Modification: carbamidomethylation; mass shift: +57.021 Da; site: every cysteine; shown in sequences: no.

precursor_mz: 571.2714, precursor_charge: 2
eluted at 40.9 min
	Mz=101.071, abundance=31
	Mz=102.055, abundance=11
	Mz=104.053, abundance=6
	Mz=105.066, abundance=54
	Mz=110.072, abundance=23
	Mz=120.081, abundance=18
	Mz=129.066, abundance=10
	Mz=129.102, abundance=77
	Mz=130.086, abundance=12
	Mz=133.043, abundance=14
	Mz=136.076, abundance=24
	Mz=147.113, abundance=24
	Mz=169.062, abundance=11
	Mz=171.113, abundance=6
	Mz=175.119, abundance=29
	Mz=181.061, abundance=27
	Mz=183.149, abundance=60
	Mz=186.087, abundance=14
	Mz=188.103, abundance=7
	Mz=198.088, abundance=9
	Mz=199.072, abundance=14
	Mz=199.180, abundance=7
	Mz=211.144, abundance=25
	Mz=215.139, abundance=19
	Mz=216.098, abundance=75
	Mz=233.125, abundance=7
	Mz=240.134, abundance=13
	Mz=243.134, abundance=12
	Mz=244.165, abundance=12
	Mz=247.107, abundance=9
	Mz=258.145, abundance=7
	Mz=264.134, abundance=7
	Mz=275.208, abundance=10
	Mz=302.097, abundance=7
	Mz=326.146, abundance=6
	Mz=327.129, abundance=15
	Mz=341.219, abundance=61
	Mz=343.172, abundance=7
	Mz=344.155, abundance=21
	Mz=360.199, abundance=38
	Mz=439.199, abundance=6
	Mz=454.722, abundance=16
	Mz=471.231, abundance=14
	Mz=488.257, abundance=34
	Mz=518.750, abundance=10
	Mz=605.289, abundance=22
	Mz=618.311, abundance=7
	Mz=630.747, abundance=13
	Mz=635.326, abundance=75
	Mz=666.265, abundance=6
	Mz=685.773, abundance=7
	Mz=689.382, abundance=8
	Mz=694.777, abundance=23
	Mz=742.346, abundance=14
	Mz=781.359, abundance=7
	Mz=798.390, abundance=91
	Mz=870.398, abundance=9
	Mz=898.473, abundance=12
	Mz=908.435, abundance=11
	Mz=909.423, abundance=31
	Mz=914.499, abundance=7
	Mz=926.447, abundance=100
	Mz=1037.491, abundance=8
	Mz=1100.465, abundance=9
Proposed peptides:
#1 SQQYFQGQR: 0.99
PTMs: none
Elemental formula: C49H72N16O16
Precursor error: -2.6 ppm
Explained intensity: 48%
Bond coverage: 6 of 8
From protein: Uncharacterized protein (DPMN_171461, A0A9D4IFL1)
Neutral mass: 1140.528 Da
Stretches of unproven order: S1-Q2, G7-Q8
What each peak is:
imm Q	101.071
imm F	120.081
imm Y	136.076
y1	175.119
internal-QG	186.087
a2	188.103
b2-H2O	198.088
b2-NH3	199.072
b2	216.098
b3-H2O	326.146
b3-NH3	327.129
y3-NH3	343.172
b3	344.155
y3	360.199
internal-QYF	439.199
y4-NH3	471.231
y4	488.257
y5	635.326
y6-NH3	781.359
y6	798.390
y7-NH3	909.423
y7	926.447

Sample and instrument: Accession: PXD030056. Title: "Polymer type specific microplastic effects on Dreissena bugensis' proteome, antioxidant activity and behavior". Species: Dreissena rostriformis bugensis. Experimental condition: material: digestive gland. Proteins were cut into peptides with trypsin. The mass spectrometer used for acquisition was Q Exactive HF-X.